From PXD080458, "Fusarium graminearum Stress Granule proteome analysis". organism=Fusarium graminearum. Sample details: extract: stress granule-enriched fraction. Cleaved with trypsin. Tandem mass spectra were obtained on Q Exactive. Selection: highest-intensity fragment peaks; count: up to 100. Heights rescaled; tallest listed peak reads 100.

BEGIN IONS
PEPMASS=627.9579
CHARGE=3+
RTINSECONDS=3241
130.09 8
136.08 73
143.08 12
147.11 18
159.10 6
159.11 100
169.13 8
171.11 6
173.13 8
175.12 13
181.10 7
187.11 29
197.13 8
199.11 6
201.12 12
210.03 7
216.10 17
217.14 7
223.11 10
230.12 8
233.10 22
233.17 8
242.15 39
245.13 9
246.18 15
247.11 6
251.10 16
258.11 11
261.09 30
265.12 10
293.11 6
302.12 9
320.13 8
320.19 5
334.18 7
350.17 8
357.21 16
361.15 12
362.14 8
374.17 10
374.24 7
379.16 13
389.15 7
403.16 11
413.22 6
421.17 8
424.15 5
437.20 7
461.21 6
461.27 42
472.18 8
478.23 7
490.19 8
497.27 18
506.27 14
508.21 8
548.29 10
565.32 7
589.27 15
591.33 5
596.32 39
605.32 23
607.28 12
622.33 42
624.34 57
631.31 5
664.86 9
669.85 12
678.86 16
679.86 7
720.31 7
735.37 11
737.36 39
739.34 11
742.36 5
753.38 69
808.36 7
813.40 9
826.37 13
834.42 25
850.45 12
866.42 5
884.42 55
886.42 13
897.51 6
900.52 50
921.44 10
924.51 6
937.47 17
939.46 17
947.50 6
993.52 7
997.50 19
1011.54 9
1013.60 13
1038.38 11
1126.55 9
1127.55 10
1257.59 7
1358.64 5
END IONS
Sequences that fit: {"SVYSSTMELMEYSQVK": "99%"}
Elemental formula: C81H128N18O29S2
Calculated mass: 1880.8536 Da
Error: -0.9 ppm
Share of listed intensity explained: 43%
Protein match: Large ribosomal subunit protein uL30m (FUG_LOCUS356002, A0A2H3FLR4)
Protein positions: 118-133
Protein's organism: Gibberella zeae
Measured neutral mass: 1880.852 Da
Identified fragments:
147.11,y(1)
246.18,y(2)
374.24,y(3)
461.27,y(4)
624.34,y(5)
753.38,y(6)
884.42,y(7)
997.50,y(8)
1126.55,y(9)
1257.59,y(10)
1358.64,y(11)
187.11,b(2)
350.17,b(3)
437.20,b(4)
130.09,y(1)-NH3
357.21,y(3)-NH3
735.37,y(6)-H2O
866.42,y(7)-H2O
607.28,b(6)-H2O
159.11,a(2)
302.12,STM-H2O internal
320.13,STM internal
361.15,YSQ-H2O internal
362.14,TME internal
374.17,MEL internal
379.16,YSQ internal
424.15,MEY internal
478.23,YSQV internal
508.21,EYSQ internal
136.08,Imm-Y
1127.55,y(9) isotope